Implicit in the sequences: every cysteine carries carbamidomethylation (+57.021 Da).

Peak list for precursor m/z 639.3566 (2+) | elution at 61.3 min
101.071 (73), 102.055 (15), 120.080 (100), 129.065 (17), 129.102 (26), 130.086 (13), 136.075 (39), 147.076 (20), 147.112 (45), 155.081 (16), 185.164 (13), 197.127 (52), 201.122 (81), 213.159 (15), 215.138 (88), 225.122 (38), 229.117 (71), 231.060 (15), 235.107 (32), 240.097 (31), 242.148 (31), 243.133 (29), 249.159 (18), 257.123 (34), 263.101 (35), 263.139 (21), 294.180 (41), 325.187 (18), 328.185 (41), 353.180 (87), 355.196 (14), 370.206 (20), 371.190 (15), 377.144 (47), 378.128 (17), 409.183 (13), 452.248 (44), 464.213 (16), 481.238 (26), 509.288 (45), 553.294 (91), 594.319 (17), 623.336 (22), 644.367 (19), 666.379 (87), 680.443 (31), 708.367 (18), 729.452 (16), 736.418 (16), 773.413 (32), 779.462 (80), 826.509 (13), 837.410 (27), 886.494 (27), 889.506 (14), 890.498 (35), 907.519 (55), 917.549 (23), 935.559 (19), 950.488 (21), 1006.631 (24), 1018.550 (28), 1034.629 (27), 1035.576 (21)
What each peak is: 147.112 y1 +K | 294.180 y2 +F | 452.248 y4 +SA | 553.294 y5 +T | 666.379 y6 +L | 779.462 y7 +L | 907.519 y8 +Q | 1035.576 y9 +Q | 243.133 b2 +EL | 371.190 b3 +Q | 129.102 y1-H2O | 130.086 y1-NH3 | 889.506 y8-H2O | 890.498 y8-NH3 | 1018.550 y9-NH3 | 509.288 y9-H2O 2+ | 225.122 b2-H2O | 353.180 b3-H2O | 481.238 b4-H2O | 594.319 b5-H2O | 102.055 a1 | 215.138 a2 | 242.148 int. LQ | 257.123 int. QQ | 370.206 int. LQQ | 101.071 immonium Q | 120.080 immonium F
Peptide call: ELQQLLTSAFK
Conf.: 99%
Chemical formula: C58H96N14O18; Calculated mass: 1276.7027 Da; Mass error: -3.2 ppm; Share of listed intensity explained: 55%; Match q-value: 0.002; Protein: Calpain-B-like isoform X1 (LOC116292719, A0A6P8HTG6); Residues: 526-536; Residues the ladder does not order: E1-L2, S8-A9

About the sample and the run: Origin (species): Actinia fragacea. Conditions of this sample: extract: SDT buffer protein extract, trypsin digest. Proteins were digested with trypsin. Precursors were fragmented using HCD; instrument: Q Exactive HF.